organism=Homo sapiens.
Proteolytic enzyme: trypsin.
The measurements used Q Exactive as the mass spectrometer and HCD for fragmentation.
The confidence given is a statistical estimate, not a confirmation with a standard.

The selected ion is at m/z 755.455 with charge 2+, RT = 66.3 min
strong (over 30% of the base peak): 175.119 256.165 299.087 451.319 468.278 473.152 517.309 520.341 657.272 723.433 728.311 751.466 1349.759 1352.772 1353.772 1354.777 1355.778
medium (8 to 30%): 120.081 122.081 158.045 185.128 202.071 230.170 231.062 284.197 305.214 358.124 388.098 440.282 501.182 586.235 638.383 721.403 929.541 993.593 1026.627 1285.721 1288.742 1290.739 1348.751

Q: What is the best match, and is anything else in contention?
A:
#1 (+304.21)-YLGLLELSAAR (99%)

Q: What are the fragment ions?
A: 175.119 [y1]; 305.214 [tag ion]; 440.282 [a1]; 468.278 [b1]; 517.309 [y5]; 638.383 [b3]; 751.466 [b4]; 929.541 [y9]; 993.593 [b6]